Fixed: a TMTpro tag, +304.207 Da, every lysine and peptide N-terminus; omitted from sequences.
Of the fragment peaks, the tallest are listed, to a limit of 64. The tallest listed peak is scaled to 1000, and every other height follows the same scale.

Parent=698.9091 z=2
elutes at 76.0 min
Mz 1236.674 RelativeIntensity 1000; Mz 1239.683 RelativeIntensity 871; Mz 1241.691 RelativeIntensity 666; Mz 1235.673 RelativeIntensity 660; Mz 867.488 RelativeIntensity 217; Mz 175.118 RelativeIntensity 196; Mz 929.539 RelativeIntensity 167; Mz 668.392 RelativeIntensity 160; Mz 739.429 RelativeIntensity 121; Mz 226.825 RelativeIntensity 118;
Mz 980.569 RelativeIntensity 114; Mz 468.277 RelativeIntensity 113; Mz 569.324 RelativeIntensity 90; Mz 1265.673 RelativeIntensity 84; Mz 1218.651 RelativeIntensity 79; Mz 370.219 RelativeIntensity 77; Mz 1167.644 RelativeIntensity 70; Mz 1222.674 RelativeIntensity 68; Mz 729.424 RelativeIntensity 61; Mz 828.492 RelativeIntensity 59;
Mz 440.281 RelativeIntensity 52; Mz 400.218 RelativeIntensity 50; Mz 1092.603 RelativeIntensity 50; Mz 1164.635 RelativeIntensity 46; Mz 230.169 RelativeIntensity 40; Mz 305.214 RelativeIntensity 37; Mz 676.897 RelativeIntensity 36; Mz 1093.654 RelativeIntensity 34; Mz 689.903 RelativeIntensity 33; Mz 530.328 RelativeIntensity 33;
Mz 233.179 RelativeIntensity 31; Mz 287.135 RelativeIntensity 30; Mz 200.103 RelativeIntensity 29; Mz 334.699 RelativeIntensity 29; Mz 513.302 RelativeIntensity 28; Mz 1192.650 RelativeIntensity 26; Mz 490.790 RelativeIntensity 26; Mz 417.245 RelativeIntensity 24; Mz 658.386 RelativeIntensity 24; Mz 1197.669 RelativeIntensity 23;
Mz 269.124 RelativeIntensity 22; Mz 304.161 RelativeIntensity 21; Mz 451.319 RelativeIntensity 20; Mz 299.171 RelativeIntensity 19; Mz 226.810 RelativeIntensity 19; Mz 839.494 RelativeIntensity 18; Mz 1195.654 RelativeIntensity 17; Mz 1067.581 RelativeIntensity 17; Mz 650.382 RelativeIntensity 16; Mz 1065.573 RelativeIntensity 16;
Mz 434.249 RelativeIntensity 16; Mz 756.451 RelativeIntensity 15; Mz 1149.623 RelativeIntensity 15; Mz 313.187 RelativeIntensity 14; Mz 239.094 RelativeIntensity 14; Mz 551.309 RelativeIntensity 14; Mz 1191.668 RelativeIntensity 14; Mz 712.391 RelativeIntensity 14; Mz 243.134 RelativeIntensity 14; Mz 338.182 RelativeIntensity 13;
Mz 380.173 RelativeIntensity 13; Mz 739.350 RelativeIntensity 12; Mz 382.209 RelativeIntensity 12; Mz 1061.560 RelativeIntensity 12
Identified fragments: {"y1": 175.118, "y2-NH3": 287.135, "VAQ internal": 299.171, "y2": 304.161, "intact tag": 305.214, "AQL internal": 313.187, "y3-NH3": 400.218, "y3": 417.245, "a1": 440.281, "b1": 468.277, "y4-NH3": 513.302, "y4": 530.328, "b2-H2O": 551.309, "b2": 569.324, "b3-H2O": 650.382, "y5": 658.386, "b3": 668.392, "precursor-H2O++": 689.903, "y6-NH3": 712.391, "y6": 729.424, "b4": 739.429, "y7": 828.492, "a5": 839.494, "b5": 867.488, "y8": 929.539, "b6": 980.569, "b7": 1093.654}
Peptide call: YTVAQLLER - very high, 99%
PTMs: only the fixed ones
Calculated mass: 1395.8047 Da
Precursor mass error: -0.7 ppm
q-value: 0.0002

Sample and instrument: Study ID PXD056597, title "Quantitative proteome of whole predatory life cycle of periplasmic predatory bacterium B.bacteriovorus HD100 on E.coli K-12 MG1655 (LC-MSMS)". Species of origin: Bdellovibrio bacteriovorus HD100. Sample details: strain: HD100 and K-12 MG1655; material: cell pellet; genotype: wild type; medium: Ca/HEPES buffer. Proteins were subjected to digestion with trypsin. The peptides were measured on Orbitrap Fusion Lumos.